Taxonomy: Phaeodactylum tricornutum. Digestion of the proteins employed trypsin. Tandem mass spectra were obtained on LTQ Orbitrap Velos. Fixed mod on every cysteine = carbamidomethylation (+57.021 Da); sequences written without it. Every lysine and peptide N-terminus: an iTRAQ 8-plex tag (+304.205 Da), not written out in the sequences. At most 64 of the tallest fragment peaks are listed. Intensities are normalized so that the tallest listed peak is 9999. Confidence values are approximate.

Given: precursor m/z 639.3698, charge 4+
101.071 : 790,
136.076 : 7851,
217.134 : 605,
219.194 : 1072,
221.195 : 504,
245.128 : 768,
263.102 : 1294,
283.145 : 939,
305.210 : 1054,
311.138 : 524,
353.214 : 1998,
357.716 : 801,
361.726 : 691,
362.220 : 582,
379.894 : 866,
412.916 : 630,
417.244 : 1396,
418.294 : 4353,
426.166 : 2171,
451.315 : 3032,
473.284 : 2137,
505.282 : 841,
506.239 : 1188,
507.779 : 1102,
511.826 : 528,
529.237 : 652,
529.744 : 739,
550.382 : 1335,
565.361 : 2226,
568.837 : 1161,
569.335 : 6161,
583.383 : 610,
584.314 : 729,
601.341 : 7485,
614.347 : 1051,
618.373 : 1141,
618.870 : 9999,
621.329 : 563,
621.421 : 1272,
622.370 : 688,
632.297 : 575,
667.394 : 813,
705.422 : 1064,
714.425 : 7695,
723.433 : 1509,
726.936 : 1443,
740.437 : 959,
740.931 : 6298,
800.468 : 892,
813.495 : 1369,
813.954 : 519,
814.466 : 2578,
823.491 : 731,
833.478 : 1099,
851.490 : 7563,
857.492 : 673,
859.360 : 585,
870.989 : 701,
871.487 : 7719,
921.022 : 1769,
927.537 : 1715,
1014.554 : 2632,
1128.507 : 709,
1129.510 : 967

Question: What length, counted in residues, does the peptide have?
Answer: A total of 17 residues.

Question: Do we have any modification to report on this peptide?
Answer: No modification to report.

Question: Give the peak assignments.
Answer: 473.284 is y(4), 601.341 is y(5) +Q, 714.425 is y(6) +I, 357.716 is y(6)^2, 813.495 is y(7) +V, 927.537 is y(8) +N, 511.826 is b(4)^2, 569.335 is b(5)^2 +D, 618.870 is b(6)^2 +V, 667.394 is b(7)^2 +P, 740.931 is b(8)^2 +F, 814.466 is b(9)^2 +F, 871.487 is b(10)^2 +N, 921.022 is b(11)^2 +V, 584.314 is y(5)-NH3, 217.134 is int(PF-CO), 245.128 is int(PF), 506.239 is int(PFFN), 101.071 is Imm-Q, 305.210 is whole tag

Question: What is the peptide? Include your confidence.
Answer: DGKLDVPFFNVIQANLR (0.99)

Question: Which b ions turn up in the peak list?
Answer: b4, b5, b6, b7, b8, b9, b10 and b11.

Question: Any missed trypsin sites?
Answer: No cut occurred after K3, so the count is 1.